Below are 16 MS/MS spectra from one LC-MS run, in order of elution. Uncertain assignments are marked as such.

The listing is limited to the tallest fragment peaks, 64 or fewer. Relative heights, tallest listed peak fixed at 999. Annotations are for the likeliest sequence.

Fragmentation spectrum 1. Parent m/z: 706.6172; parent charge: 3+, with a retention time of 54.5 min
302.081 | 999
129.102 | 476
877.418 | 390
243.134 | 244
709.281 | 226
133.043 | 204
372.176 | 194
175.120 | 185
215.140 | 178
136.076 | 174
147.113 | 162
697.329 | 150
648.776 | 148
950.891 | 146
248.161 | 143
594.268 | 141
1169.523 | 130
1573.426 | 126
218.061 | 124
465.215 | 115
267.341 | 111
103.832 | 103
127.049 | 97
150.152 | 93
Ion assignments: 147.113 = y1 +K, 248.161 = y2 +T, 465.215 = y4 +GC[Carbamidomethyl], 709.281 = y6 +DE, 648.776 = y11²⁺, 218.061 = b2 +C[Carbamidomethyl]G, 129.102 = y1-H2O, 133.043 = a1
Best match: C[Carbamidomethyl]GDDMELMDKNVDEGC[Carbamidomethyl]TK selected as M+1
Confidence: 90%
PTMs: carbamidomethylation on C1 and carbamidomethylation on C16

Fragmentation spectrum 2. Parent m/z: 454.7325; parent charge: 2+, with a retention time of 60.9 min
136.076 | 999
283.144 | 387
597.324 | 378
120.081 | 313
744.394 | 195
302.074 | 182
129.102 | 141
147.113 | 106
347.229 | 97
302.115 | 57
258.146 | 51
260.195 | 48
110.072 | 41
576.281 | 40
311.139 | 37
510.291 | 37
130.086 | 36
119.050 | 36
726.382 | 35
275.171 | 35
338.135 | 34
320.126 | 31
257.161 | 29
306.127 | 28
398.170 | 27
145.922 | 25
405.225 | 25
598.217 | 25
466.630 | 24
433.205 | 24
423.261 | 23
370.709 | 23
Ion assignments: 147.113 = y1 +K, 260.195 = y2 +I, 347.229 = y3 +S, 510.291 = y4 +Y, 597.324 = y5 +S, 744.394 = y6 +F, 311.139 = b2 +YF, 398.170 = b3 +S, 129.102 = y1-H2O, 130.086 = y1-NH3, 726.382 = y6-H2O, 283.144 = a2, 320.126 = internal SYS-H2O, 338.135 = internal SYS, 120.081 = imm F, 136.076 = imm Y
Best match: YFSYSIK selected as M+1
Confidence: 99%
PTMs: none

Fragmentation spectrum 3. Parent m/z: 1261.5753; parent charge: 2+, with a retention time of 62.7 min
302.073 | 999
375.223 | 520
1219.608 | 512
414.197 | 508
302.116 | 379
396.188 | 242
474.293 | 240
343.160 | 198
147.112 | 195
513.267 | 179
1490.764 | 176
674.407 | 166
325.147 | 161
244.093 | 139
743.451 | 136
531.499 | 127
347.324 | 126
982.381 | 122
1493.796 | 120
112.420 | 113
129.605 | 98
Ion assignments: 147.112 = y1 +K, 375.223 = y3 +VE, 474.293 = y4 +V, 674.407 = y6 +SL, 1219.608 = y12, 244.093 = b2 +EN, 343.160 = b3 +V, 414.197 = b4 +A, 513.267 = b5 +V, 325.147 = b3-H2O, 396.188 = b4-H2O
Best match: ENVAVDENC[Carbamidomethyl]GDVSSDGAQSLVVEK selected as M+1
Confidence: 90%
PTMs: carbamidomethylation on C9

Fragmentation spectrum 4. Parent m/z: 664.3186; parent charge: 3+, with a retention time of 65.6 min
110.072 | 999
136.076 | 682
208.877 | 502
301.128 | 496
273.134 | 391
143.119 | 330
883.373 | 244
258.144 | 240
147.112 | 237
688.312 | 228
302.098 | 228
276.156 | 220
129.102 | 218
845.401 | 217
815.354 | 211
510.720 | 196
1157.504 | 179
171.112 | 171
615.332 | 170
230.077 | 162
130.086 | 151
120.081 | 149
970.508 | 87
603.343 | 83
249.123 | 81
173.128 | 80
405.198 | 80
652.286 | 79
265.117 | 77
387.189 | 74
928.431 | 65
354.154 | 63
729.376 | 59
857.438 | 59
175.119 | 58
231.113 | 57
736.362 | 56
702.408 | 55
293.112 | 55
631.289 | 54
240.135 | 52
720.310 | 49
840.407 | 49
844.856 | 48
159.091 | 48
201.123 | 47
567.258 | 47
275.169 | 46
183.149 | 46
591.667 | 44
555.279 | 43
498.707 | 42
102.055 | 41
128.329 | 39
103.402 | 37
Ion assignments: 147.112 = y1 +K, 276.156 = y2 +E, 405.198 = y3 +E, 615.332 = y5 +PI, 729.376 = y6 +N, 857.438 = y7 +Q, 970.508 = y8 +I, 736.362 = y12²⁺, 301.128 = b2 +HY, 720.310 = b6, 883.373 = b7 +Y, 510.720 = b8²⁺ +H, 567.258 = b9²⁺ +I, 631.289 = b10²⁺ +Q, 688.312 = b11²⁺ +N, 129.102 = y1-H2O, 130.086 = y1-NH3, 258.144 = y2-H2O, 387.189 = y3-H2O, 840.407 = y7-NH3, 354.154 = b3-H2O, 273.134 = a2, 102.055 = imm E, 110.072 = imm H, 120.081 = imm F, 136.076 = imm Y
Best match: HYAFSNYHIQNPIEEK selected as M+1
Confidence: 99%
PTMs: none

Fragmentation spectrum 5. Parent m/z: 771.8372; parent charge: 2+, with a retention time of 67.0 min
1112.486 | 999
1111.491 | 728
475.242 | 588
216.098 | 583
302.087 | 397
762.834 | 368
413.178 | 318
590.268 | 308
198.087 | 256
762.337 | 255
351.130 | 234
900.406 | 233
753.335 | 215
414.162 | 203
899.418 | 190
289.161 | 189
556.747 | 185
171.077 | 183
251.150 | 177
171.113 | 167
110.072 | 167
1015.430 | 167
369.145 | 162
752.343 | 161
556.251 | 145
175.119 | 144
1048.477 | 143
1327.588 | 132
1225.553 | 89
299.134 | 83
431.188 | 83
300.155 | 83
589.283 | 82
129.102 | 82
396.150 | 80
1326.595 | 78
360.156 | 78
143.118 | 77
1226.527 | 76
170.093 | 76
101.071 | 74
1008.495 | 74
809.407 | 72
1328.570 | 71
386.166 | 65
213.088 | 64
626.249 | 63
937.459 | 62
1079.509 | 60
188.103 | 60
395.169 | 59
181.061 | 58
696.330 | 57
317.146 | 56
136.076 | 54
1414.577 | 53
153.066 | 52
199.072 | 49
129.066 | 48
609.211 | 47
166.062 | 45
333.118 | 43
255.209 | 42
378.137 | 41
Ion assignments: 175.119 = y1 +R, 289.161 = y2 +N, 475.242 = y3 +W, 590.268 = y4 +N[Deamidated], 753.335 = y5 +Y, 900.406 = y6 +F, 1015.430 = y7 +D, 1112.486 = y8 +P, 556.747 = y8²⁺, 1226.527 = y9 +N, 1327.588 = y10 +T, 216.098 = b2 +QS, 317.146 = b3 +T, 431.188 = b4 +N, 198.087 = b2-H2O, 199.072 = b2-NH3, 299.134 = b3-H2O, 413.178 = b4-H2O, 414.162 = b4-NH3, 626.249 = b6-NH3, 101.071 = a1, 188.103 = a2, 762.834 = precursor-H2O²⁺, 213.088 = internal PD, 360.156 = internal PDF, 136.076 = imm Y
Best match: QSTNPDFYN[Deamidated]WNR
Confidence: 98%
PTMs: deamidation on N9

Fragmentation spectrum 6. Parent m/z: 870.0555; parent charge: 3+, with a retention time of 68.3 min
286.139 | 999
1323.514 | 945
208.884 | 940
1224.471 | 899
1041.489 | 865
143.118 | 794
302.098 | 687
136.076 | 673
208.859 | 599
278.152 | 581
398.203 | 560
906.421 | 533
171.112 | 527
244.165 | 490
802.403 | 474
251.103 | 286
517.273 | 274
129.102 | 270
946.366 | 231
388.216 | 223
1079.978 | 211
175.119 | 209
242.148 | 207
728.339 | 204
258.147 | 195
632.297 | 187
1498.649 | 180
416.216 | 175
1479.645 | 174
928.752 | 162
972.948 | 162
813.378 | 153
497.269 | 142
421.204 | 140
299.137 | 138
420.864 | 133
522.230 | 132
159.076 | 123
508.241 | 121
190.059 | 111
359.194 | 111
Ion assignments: 278.152 = y2 +MK, 813.378 = y14²⁺, 906.421 = y16²⁺ +SV, 1079.978 = y19²⁺ +SEM, 171.112 = b2 +GL, 286.139 = b3 +D, 129.102 = y1-H2O, 143.118 = a2, 258.147 = a3, 421.204 = internal SVAY, 136.076 = imm Y
Best match: GLDYSEMSVAYRPSHADATYDMK selected as M+1
Confidence: 90%
PTMs: none

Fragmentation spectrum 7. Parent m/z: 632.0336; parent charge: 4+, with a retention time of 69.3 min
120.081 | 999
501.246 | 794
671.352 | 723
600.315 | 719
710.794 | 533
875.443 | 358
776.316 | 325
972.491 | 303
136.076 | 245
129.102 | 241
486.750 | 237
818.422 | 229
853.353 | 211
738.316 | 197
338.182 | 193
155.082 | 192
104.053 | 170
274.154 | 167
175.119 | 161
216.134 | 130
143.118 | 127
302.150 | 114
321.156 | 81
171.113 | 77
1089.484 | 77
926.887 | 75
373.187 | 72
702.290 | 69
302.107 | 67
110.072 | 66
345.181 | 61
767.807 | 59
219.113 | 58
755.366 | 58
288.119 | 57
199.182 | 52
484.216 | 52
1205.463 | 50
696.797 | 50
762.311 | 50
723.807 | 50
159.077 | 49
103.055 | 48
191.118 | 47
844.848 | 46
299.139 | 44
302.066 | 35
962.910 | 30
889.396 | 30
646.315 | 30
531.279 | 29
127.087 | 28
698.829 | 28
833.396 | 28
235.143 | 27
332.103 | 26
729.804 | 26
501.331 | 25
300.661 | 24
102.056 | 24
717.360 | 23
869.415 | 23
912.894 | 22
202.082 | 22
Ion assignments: 175.119 = y1 +R, 338.182 = y2 +Y, 501.246 = y3 +Y, 600.315 = y4 +V, 300.661 = y4²⁺, 671.352 = y5 +A, 818.422 = y6 +F, 875.443 = y7 +G, 972.491 = y8 +P, 486.750 = y8²⁺, 216.134 = b2 +SK, 345.181 = b3 +E, 531.279 = b5 +SV, 1089.484 = b9, 710.794 = b12²⁺ +C[Carbamidomethyl]GN, 776.316 = b13²⁺ +M, 853.353 = b15²⁺ +PG, 926.887 = b16²⁺ +F, 321.156 = y2-NH3, 484.216 = y3-NH3, 767.807 = b13-NH3²⁺, 127.087 = internal PG-CO, 143.118 = internal AV-CO, 155.082 = internal PG, 171.113 = internal AV, 191.118 = internal FA-CO, 219.113 = internal FA, 302.150 = internal PGF, 332.103 = internal C[Carbamidomethyl]GN, 373.187 = internal PGFA, 102.056 = imm E, 104.053 = imm M, 110.072 = imm H, 120.081 = imm F, 136.076 = imm Y
Best match: SKESVYEHEC[Carbamidomethyl]GNMPGFAVYYR selected as M+2
Confidence: 99%
PTMs: carbamidomethylation on C10

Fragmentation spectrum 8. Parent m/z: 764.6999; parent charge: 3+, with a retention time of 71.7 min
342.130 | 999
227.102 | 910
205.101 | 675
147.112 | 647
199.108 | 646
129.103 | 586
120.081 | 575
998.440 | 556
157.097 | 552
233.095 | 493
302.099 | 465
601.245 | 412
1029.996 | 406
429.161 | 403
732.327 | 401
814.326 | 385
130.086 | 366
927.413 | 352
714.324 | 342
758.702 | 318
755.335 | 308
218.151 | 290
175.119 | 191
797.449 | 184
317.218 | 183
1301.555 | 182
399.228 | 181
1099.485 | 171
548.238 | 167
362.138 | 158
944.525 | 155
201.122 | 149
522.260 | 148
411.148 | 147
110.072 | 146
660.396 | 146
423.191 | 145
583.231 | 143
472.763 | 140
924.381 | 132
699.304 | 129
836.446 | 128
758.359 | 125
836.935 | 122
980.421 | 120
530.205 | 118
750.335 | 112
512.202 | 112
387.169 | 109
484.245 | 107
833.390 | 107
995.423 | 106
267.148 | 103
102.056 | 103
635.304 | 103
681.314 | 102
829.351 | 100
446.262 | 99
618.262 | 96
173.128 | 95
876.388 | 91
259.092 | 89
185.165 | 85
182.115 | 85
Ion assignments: 147.112 = y1 +K, 218.151 = y2 +A, 317.218 = y3 +V, 446.262 = y4 +E, 660.396 = y6 +TI, 797.449 = y7 +H, 399.228 = y7²⁺, 944.525 = y8 +F, 472.763 = y8²⁺, 836.446 = y15²⁺, 1029.996 = y18²⁺ +EEE, 233.095 = b2 +TM, 362.138 = b3 +E, 876.388 = b7, 129.103 = y1-H2O, 130.086 = y1-NH3, 201.122 = y2-NH3, 205.101 = a2, 758.359 = precursor-H2O³⁺, 758.702 = precursor-NH3³⁺, 102.056 = imm E, 110.072 = imm H, 120.081 = imm F
Best match: TMEEEKQDGGELFHTIEVAK selected as M+1
Confidence: 99%
PTMs: none

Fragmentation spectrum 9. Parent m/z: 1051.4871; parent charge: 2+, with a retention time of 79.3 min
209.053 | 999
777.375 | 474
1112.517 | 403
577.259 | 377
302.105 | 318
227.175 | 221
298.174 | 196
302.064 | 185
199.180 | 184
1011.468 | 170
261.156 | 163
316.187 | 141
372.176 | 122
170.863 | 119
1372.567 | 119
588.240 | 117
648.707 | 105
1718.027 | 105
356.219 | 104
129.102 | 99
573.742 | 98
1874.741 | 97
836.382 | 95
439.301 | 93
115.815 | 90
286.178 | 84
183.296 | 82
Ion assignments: 261.156 = y2 +NK, 577.259 = y5 +SND, 777.375 = y7 +SL, 1011.468 = y9 +SF, 1112.517 = y10 +T, 227.175 = b2 +LI, 356.219 = b3 +E, 129.102 = y1-H2O, 199.180 = a2, 372.176 = internal IEE
Best match: LIEEEDM[Oxidation]ITSFSLSNDNK selected as M+1
Confidence: 90%
PTMs: oxidation on M7

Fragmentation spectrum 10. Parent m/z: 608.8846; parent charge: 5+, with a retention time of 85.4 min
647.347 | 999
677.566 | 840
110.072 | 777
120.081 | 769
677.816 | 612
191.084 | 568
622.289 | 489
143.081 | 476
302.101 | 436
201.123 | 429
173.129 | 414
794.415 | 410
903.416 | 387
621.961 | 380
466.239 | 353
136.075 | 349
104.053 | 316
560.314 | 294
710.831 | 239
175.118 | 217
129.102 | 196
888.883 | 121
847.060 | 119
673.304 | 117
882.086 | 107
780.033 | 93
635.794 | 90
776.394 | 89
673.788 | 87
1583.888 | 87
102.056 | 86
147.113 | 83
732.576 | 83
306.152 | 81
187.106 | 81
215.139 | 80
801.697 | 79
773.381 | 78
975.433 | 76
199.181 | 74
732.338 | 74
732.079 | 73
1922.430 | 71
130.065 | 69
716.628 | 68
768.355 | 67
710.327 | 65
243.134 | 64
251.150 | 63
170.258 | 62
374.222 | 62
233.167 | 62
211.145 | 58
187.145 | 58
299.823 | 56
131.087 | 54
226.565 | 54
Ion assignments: 175.118 = y1 +R, 560.314 = y5, 647.347 = y6 +S, 794.415 = y7 +F, 466.239 = y8²⁺ +H, 768.355 = y13²⁺, 621.961 = y16³⁺ +GRD, 847.060 = y21³⁺, 201.123 = b2 +IS, 776.394 = y7-H2O, 173.129 = a2, 187.106 = internal SV, 251.150 = internal HL, 104.053 = imm M, 110.072 = imm H, 120.081 = imm F, 136.075 = imm Y
Best match: ISMPAHLM[Oxidation]YDGRDDNLFDHFSSVAQR selected as M+2
Confidence: 50%
Runners-up: ISM[Oxidation]PAHLMYDGRDDNLFDHFSSVAQR selected as M+2, probability 40%
Localization is not certain.

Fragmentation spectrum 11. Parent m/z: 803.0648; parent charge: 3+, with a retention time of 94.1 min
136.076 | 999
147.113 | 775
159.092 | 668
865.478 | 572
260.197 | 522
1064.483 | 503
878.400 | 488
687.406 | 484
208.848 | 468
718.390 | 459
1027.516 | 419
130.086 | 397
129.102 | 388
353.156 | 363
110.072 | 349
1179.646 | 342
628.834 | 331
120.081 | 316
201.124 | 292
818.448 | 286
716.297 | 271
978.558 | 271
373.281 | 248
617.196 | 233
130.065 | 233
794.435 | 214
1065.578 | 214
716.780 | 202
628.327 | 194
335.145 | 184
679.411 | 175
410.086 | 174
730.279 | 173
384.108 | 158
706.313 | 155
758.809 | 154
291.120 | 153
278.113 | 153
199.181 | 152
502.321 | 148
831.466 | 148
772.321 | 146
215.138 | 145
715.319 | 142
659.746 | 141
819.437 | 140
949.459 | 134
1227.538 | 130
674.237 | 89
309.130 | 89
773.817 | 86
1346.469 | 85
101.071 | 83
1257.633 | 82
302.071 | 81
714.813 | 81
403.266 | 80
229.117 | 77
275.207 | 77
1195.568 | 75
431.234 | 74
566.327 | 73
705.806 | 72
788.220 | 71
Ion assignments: 147.113 = y1 +K, 275.207 = y2 +K, 403.266 = y3 +Q, 566.327 = y4 +Y, 679.411 = y5 +L, 794.435 = y6 +D, 865.478 = y7 +A, 978.558 = y8 +L, 1065.578 = y9 +S, 1179.646 = y10 +N, 1027.516 = y17²⁺, 353.156 = b3 +NTH, 878.400 = b8, 1064.483 = b9 +W, 1227.538 = b10 +Y, 714.813 = b12²⁺ +NS, 129.102 = y1-H2O, 130.086 = y1-NH3, 335.145 = b3-H2O, 705.806 = b12-H2O²⁺, 201.124 = internal SL, 229.117 = internal DL, 278.113 = internal YN, 101.071 = imm Q, 110.072 = imm H, 136.076 = imm Y, 159.092 = imm W, 706.313 = b12-H2O²⁺ isotope, 715.319 = b12²⁺ isotope
Best match: NTHPELGEWYNSLADLYQKK selected as M+1
Confidence: 99%
PTMs: none

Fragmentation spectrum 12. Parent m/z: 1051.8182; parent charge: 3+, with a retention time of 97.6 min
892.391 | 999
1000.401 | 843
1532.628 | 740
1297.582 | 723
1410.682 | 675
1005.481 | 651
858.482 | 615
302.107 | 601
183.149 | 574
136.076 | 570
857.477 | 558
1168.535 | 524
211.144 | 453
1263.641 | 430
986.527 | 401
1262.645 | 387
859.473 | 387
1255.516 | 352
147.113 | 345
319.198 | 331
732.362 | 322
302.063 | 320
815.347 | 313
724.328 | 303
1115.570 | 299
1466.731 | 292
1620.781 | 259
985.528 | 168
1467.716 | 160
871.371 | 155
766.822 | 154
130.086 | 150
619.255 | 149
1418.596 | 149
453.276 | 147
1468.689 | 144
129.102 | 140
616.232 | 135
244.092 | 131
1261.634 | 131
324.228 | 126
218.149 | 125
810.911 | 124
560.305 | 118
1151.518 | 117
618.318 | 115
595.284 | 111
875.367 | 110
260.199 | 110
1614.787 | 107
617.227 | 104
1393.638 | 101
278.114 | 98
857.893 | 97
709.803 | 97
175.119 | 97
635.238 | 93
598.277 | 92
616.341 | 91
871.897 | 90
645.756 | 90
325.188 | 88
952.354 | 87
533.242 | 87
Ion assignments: 147.113 = y1 +K, 218.149 = y2 +A, 319.198 = y3 +T, 618.318 = y6 +NGQ, 732.362 = y7 +N, 892.391 = y8 +C[Carbamidomethyl], 1005.481 = y9 +L, 1168.535 = y10 +Y, 1297.582 = y11 +E, 1410.682 = y12 +I, 1620.781 = y14 +PI, 810.911 = y14²⁺, 595.284 = b5, 724.328 = b6 +E, 871.371 = b7 +M[Oxidation], 1000.401 = b8 +E, 1255.516 = b11 +PSA, 1418.596 = b12 +Y, 709.803 = b12²⁺, 1532.628 = b13 +N, 766.822 = b13²⁺, 815.347 = b14²⁺ +P, 871.897 = b15²⁺ +I, 129.102 = y1-H2O, 130.086 = y1-NH3, 875.367 = y8-NH3, 1151.518 = y10-NH3, 1393.638 = y12-NH3, 619.255 = b11-H2O²⁺, 183.149 = internal PI-CO, 211.144 = internal PI, 244.092 = internal QD, 278.114 = internal YN, 324.228 = internal PII, 325.188 = internal NPI, 136.076 = imm Y
Best match: HQDTLEM[Oxidation]EPSAYNPIIEYLC[Carbamidomethyl]NNGQTAK selected as M+1
Confidence: 99%
PTMs: oxidation on M7 and carbamidomethylation on C20

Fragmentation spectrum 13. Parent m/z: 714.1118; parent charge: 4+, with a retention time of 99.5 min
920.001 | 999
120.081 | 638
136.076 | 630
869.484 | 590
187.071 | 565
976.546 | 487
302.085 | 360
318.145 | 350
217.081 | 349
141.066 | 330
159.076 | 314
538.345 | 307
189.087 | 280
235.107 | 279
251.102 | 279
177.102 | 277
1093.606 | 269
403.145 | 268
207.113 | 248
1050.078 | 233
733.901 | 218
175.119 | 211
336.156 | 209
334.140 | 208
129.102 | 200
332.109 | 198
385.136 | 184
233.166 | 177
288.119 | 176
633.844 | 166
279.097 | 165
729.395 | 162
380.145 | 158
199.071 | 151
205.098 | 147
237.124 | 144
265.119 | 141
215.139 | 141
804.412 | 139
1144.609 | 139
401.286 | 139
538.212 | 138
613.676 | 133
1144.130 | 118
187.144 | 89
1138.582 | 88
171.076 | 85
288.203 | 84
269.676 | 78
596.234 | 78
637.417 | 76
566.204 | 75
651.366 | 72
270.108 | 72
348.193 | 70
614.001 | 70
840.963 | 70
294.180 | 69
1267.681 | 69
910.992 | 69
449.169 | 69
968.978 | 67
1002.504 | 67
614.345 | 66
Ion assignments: 175.119 = y1 +R, 288.203 = y2 +L, 401.286 = y3 +L, 538.345 = y4 +H, 269.676 = y4²⁺, 637.417 = y5 +V, 1138.582 = y9, 633.844 = y10²⁺ +K, 733.901 = y12²⁺ +SL, 840.963 = y14²⁺ +TL, 869.484 = y15²⁺ +G, 920.001 = y16²⁺ +T, 613.676 = y16³⁺, 976.546 = y17²⁺ +L, 651.366 = y17³⁺, 1050.078 = y18²⁺ +F, 1093.606 = y19²⁺ +S, 729.395 = y19³⁺, 1144.130 = y20²⁺ +T, 187.071 = b2 +AD, 288.119 = b3 +T, 403.145 = b4 +D, 566.204 = b5 +Y, 910.992 = y16-H2O²⁺, 270.108 = b3-H2O, 385.136 = b4-H2O, 159.076 = a2, 538.212 = a5, 171.076 = internal TS-H2O, 187.144 = internal LT-CO, 189.087 = internal TS, 199.071 = internal DT-H2O, 207.113 = internal SF-CO, 215.139 = internal LT, 217.081 = internal DT, 235.107 = internal SF, 237.124 = internal YT-CO, 251.102 = internal DY-CO, 265.119 = internal YT, 279.097 = internal DY, 318.145 = internal TSF-H2O, 332.109 = internal DTD, 336.156 = internal TSF, 348.193 = internal SFL, 380.145 = internal TDY, 120.081 = imm F, 136.076 = imm Y
Best match: ADTDYTSFLTGTLSLKEENEVHLLR selected as M+1
Confidence: 99%
PTMs: none

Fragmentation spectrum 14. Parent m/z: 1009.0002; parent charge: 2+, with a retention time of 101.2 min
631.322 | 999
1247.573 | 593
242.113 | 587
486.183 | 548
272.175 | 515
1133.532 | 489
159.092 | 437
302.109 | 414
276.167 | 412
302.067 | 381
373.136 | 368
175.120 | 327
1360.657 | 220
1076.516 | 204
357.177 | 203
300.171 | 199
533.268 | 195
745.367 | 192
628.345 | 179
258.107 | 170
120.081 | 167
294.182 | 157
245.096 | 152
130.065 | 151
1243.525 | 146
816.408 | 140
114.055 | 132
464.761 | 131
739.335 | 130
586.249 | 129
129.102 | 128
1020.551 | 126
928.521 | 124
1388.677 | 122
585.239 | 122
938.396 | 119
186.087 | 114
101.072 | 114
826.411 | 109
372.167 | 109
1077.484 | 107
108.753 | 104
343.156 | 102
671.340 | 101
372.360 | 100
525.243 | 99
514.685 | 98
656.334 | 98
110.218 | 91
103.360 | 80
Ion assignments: 175.120 = y1 +R, 631.322 = y5, 745.367 = y6 +N, 816.408 = y7 +A, 1076.516 = y9 +PY, 1133.532 = y10 +G, 1247.573 = y11 +N, 1360.657 = y12 +L, 300.171 = b2 +WI, 656.334 = b6, 525.243 = b5-H2O, 272.175 = a2, 628.345 = a6, 186.087 = internal AN, 357.177 = internal IADG, 120.081 = imm F, 159.092 = imm W
Best match: WIADGILNGPYANPPFDR selected as M+1
Confidence: 99%
PTMs: none

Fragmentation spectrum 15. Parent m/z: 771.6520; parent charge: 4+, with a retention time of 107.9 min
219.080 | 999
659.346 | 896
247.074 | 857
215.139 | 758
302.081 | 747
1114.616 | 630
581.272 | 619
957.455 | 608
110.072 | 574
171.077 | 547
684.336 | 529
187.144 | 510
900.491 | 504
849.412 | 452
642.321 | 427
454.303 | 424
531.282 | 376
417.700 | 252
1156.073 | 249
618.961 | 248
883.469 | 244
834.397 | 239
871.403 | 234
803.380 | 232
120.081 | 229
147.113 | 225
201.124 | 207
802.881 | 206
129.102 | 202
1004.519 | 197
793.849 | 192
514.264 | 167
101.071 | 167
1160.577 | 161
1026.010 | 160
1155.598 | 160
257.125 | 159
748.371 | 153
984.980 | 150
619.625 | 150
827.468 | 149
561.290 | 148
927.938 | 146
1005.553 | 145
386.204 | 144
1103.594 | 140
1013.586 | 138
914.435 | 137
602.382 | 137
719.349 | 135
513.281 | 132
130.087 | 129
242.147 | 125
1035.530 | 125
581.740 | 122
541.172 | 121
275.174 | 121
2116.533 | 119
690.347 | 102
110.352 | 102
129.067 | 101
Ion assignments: 147.113 = y1 +K, 275.174 = y2 +Q, 531.282 = y4 +QQ, 659.346 = y5 +Q, 900.491 = y7 +QL, 1013.586 = y8 +L, 1114.616 = y9 +T, 247.074 = b2 +DM, 834.397 = b7, 417.700 = b7²⁺, 802.881 = b14²⁺, 871.403 = b15²⁺ +H, 581.272 = b15³⁺, 927.938 = b16²⁺ +L, 618.961 = b16³⁺, 690.347 = b18³⁺ +IT, 1155.598 = b20²⁺ +LQ, 129.102 = y1-H2O, 130.087 = y1-NH3, 386.204 = y3-NH3, 513.281 = y4-H2O, 514.264 = y4-NH3, 642.321 = y5-NH3, 883.469 = y7-NH3, 1026.010 = b18-H2O²⁺, 219.080 = a2, 187.144 = internal IT-CO, 201.124 = internal LS, 215.139 = internal IT, 257.125 = internal QQ, 101.071 = imm Q, 110.072 = imm H, 803.380 = b14²⁺ isotope
Best match: DMLSHLHIGDQDLEHLITLQLQQQQK selected as M+2
Confidence: 99%
PTMs: none

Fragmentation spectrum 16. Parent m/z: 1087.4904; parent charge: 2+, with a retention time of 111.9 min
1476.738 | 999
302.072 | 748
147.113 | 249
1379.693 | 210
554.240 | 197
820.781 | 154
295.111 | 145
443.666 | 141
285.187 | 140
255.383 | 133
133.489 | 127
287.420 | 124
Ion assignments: 147.113 = y1 +K, 1379.693 = y11, 1476.738 = y12 +P, 295.111 = b2 +YM
Best match: YMQNC[Carbamidomethyl]PPDIQQFEDLFK selected as M+1
Confidence: 90%
PTMs: carbamidomethylation on C5

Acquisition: The sample derives from Arabidopsis thaliana. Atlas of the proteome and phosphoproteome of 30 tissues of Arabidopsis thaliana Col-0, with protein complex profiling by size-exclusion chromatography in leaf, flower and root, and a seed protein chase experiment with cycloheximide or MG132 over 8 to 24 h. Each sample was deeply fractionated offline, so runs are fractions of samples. The sample: strain: Columbia-0; genotype: wild type. For digestion, trypsin was used. Fragmentation was carried out by HCD, with Q Exactive HF as the instrument.